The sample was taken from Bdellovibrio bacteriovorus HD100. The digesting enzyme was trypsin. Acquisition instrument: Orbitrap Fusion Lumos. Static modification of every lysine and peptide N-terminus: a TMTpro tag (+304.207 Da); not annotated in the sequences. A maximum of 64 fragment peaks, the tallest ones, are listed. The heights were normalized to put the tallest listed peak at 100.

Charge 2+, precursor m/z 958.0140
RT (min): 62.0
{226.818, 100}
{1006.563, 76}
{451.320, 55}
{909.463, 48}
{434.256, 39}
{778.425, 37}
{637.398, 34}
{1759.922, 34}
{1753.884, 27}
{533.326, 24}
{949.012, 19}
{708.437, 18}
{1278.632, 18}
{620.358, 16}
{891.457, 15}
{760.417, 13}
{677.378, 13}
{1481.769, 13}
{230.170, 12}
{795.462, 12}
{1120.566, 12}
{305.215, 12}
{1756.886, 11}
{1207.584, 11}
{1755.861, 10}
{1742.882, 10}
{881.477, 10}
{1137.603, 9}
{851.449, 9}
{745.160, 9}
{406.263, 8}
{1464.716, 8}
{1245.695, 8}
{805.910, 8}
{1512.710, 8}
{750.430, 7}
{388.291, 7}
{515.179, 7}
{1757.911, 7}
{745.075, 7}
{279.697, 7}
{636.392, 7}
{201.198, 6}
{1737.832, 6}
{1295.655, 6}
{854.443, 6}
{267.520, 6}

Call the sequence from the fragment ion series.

The 2+ precursor ion, m/z 958.0140, has neutral mass 1914.013 Da.

Take water plus a proton (19.018) as the start and read the y series from the C-terminus:
y1 451.320: +432.302 = K(+304.21)
y2 637.398: +186.078 = W
y3 708.437: +71.039 = A
y4 795.462: +87.025 = S
y6 1006.563: +211.101 = a gap that fits N + P (order open)
y7 1137.603: +131.040 = M
y9 1295.655: +158.052 = a gap that fits A + S, or G + T (order open)
y11 1481.769: +186.114 = a gap that fits S + V (order open)
From: last y ion; to: whole peptide (MH+); difference: 433.25 = E with the terminal +304.21

Beginning at a proton (1.007), read the b ions from the N-terminus:
b1 434.256: +433.249 = E with the terminal +304.21
b2 533.326: +99.070 = V
b3 620.358: +87.032 = S
b4 677.378: +57.020 = G
b5 778.425: +101.047 = T
b6 909.463: +131.038 = M
b8 1120.566: +211.103 = a gap that fits N + P (order open)
b9 1207.584: +87.018 = S
b10 1278.632: +71.048 = A
b11 1464.716: +186.084 = W
From: last b ion; to: whole peptide (MH+ - H2O); difference: 432.29 = K(+304.21)

Putting the steps together: EVSGTM{211.103}SAWK. This is not a full sequence.

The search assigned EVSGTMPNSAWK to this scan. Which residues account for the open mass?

211.103 = PN (calculated 211.096)
Total: 1914.017 Da calculated, 1914.013 Da from the precursor.

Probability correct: 99%
Fragment assignments: 305.215 [whole tag]; 406.263 [a1]; 434.256 [b1]; 451.320 [y1]; 533.326 [b2]; 620.358 [b3]; 637.398 [y2]; 677.378 [b4]; 708.437 [y3]; 750.430 [a5]; 760.417 [b5-H2O]; 778.425 [b5]; 795.462 [y4]; 881.477 [a6]; 891.457 [b6-H2O]; 909.463 [b6]; 949.012 [p-H2O^2]; 1006.563 [y6]; 1120.566 [b8]; 1137.603 [y7]; 1207.584 [b9]; 1278.632 [b10]; 1295.655 [y9]; 1464.716 [b11]; 1481.769 [y11]